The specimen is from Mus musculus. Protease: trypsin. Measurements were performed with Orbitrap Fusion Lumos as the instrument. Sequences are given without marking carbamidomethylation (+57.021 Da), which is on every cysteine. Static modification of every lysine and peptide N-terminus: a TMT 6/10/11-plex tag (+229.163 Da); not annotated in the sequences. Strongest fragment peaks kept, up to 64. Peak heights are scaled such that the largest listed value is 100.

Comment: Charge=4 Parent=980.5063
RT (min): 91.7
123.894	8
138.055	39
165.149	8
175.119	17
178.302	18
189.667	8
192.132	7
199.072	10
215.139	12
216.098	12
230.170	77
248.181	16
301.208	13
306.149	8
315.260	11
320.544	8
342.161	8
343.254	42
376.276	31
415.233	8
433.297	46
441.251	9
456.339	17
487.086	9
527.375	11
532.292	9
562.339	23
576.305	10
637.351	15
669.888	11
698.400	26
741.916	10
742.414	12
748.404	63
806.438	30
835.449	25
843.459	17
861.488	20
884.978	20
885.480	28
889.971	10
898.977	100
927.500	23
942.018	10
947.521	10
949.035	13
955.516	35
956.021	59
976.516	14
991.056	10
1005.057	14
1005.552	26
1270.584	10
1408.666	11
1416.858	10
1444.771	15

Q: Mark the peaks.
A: 376.276 -> y1 +K; 433.297 -> y2 +G; 562.339 -> y3 +E; 748.404 -> y5 +GE; 861.488 -> y6 +L; 976.516 -> y7 +D; 1408.666 -> y11; 343.254 -> b1 +L; 456.339 -> b2 +I; 527.375 -> b3 +A; 669.888 -> b11²⁺; 698.400 -> b12²⁺ +G; 741.916 -> b13²⁺ +S; 806.438 -> b14²⁺ +E; 898.977 -> b16²⁺ +GQ; 955.516 -> b17²⁺ +L; 1005.057 -> b18²⁺ +V; 889.971 -> b16-H2O²⁺; 315.260 -> a1; 216.098 -> SQ internal; 230.170 -> tag ion; 742.414 -> b13²⁺ 13C; 956.021 -> b17²⁺ 13C; 1005.552 -> b18²⁺ 13C

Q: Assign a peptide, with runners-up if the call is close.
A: {"LIAASSRPNQAGSEGQLVLSSSQSEESDLGEEGK": "99%"}

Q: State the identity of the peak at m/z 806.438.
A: The peak at m/z 806.438 is the ion b14²⁺, which here means the first 14 residues (LIAASSRPNQAGSE), charge 2+.

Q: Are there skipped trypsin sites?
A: No, none.